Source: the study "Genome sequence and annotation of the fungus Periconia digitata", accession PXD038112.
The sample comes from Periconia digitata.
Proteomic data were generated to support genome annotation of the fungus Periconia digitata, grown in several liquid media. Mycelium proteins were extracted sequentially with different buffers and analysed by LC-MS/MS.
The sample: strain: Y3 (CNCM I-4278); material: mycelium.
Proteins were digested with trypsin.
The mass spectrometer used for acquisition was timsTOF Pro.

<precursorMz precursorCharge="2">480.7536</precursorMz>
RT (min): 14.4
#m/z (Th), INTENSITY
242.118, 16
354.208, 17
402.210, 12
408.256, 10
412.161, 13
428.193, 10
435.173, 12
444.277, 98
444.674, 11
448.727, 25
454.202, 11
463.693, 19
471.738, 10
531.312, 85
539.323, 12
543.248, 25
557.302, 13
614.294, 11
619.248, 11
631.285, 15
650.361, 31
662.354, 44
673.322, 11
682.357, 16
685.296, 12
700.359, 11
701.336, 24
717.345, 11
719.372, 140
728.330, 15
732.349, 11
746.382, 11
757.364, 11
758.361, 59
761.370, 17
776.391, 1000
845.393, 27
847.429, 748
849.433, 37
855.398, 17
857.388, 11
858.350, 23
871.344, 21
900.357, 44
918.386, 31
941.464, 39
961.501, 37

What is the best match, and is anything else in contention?
IAGGMSPISK (prob. 99%)

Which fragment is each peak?
  444.277 y4
  531.312 y5
  614.294 b7
  662.354 y6
  719.372 y7
  776.391 y8
  847.429 y9

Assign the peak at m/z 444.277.
The peak at m/z 444.277 is y4: the last 4 residues (PISK), charge 1+.